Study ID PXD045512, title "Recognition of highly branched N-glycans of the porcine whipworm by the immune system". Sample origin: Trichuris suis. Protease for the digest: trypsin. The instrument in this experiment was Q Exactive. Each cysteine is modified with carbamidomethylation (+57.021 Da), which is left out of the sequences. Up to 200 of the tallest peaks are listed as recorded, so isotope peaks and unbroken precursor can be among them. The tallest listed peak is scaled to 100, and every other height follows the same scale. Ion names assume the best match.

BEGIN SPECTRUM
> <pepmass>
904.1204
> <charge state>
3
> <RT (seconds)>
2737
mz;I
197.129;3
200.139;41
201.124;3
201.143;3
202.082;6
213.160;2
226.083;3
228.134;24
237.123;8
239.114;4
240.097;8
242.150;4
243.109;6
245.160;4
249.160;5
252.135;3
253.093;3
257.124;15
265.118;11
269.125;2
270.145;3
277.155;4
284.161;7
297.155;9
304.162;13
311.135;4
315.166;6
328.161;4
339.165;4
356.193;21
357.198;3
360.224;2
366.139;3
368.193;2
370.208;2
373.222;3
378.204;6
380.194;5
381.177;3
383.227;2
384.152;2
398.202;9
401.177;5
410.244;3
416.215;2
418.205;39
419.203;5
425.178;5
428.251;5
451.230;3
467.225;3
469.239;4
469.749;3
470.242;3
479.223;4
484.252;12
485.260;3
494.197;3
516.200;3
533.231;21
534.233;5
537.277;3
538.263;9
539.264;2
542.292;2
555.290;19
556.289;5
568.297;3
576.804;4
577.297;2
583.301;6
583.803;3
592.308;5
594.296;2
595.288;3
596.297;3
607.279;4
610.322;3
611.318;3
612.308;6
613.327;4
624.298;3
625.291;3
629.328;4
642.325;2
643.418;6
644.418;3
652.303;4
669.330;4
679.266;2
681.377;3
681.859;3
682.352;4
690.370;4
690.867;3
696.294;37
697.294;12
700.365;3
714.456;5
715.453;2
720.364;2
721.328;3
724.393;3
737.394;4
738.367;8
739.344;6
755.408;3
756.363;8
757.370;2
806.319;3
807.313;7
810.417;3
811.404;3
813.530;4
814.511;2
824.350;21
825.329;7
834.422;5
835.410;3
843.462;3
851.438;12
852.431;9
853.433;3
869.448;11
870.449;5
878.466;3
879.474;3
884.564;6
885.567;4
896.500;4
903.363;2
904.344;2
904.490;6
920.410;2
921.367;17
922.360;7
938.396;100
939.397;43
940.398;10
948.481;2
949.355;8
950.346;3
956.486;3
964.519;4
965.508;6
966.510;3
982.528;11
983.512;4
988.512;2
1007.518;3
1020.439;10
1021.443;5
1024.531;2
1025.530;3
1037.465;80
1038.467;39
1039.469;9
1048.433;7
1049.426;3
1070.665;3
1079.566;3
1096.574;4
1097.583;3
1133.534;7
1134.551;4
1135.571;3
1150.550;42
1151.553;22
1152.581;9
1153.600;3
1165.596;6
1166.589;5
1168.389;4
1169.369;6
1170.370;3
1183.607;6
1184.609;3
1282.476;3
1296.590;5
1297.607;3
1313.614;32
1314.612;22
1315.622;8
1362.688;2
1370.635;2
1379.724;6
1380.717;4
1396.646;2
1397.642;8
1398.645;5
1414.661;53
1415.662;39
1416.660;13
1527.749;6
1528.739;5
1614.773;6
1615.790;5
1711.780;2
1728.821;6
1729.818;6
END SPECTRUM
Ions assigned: 200.139 [a2], 201.124 [int(SL)], 201.143 [a2+i], 202.082 [int(NS)], 213.160 [int(LV)], 228.134 [b2], 237.123 [int(TY-CO)], 242.150 [int(IQ)], 243.109 [int(NQ)], 249.160 [int(YL-CO)], 257.124 [int(QQ)], 265.118 [int(TY)], 277.155 [int(YL)], 297.155 [int(LNS-H2O)], 304.162 [y2], 315.166 [int(LNS)], 328.161 [int(QQA)], 339.165 [b3-NH3], 356.193 [b3], 357.198 [b3+i], 370.208 [int(IQQ)], 378.204 [int(ITY)], 401.177 [y3-NH3], 416.215 [int(NSIT)], 418.205 [y3], 428.251 [int(SLLN)], 467.225 [b4-NH3], 484.252 [b4], 485.260 [b4+i], 516.200 [y4-NH3], 533.231 [y4], 534.233 [y4+i], 537.277 [b5-H2O], 538.263 [b5-NH3], 539.264 [b5-NH3+i], 555.290 [b5], 556.289 [b5+i], 594.296 [b6-H2O], 595.288 [b6-NH3], 612.308 [b6], 652.303 [b7-NH3], 669.330 [b7], 679.266 [y5-NH3], 696.294 [y5], 697.294 [y5+i], 739.344 [b8-NH3], 756.363 [b8], 757.370 [b8+i], 824.350 [y6], 851.438 [b9-H2O], 869.448 [b9], 870.449 [b9+i], 921.367 [y7-NH3], 938.396 [y7], 939.397 [y7+i], 940.398 [y7+2i], 964.519 [b10-H2O], 965.508 [b10-NH3], 966.510 [b10-NH3+i], 982.528 [b10], 1020.439 [y8-NH3], 1021.443 [y8-NH3+i], 1037.465 [y8], 1038.467 [y8+i], 1039.469 [y8+2i], 1096.574 [b11], 1097.583 [b11+i], 1150.550 [y9], 1151.553 [y9+i], 1165.596 [b12-H2O], 1183.607 [b12], 1184.609 [b12+i], 1296.590 [y10-NH3], 1313.614 [y10], 1314.612 [y10+i], 1315.622 [y10+2i], 1379.724 [b14-H2O], 1380.717 [b14-H2O+i], 1396.646 [y11-H2O], 1397.642 [y11-NH3], 1398.645 [y11-NH3+i], 1414.661 [y11], 1415.662 [y11+i], 1416.660 [y11+2i], 1527.749 [y12], 1528.739 [y12+i], 1614.773 [y13], 1615.790 [y13+i], 1711.780 [y14-NH3], 1728.821 [y14], 1729.818 [y14+i]
Best match: NIQQAGGSLLNSITYLVNQYDNER, probability 99%
Mods: none
Molecular formula: C116H184N34O41
Calculated monoisotopic mass: 2709.3358 Da
Precursor mass error: +1.3 ppm
Share of listed intensity explained: 73%
Backbone bonds with an ion: 21 of 23
Protein match: Globin domain-containing protein (M513_08748, A0A085N7E6)
Residues: 54-77
Order not fixed by the main ion series: N1-I2, E23-R24